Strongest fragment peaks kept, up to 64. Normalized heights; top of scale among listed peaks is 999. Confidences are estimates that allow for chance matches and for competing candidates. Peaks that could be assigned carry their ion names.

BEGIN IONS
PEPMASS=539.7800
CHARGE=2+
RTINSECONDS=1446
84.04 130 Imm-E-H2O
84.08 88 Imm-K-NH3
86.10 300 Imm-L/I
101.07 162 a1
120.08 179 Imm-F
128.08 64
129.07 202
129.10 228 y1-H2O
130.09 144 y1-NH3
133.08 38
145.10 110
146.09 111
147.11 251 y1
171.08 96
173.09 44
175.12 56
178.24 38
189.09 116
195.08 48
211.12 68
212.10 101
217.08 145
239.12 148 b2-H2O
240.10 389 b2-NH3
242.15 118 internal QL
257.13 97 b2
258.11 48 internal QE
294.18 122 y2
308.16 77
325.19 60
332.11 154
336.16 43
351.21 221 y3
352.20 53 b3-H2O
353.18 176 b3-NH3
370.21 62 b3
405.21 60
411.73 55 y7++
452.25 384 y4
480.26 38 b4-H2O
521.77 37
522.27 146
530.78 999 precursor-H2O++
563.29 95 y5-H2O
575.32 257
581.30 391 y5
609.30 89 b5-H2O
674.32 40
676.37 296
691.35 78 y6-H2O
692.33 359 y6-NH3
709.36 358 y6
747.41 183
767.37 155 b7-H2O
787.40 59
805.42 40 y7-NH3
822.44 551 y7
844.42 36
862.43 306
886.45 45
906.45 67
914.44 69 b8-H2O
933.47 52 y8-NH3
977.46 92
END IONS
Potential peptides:
#1 QQLQETGFK (prob. 0.99)
PTMs: none
Elemental formula: C47H75N13O16
Calculated monoisotopic mass: 1077.5455 Da
Observed mass: 1077.545 Da
Specificity: one end was not made by the enzyme

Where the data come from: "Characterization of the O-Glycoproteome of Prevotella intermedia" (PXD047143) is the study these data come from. Species sampled: Prevotella intermedia ATCC 25611 = DSM 20706. The sample: strain: ATCC 25611. Proteolysis: trypsin. Measured on Orbitrap Fusion Lumos (HCD).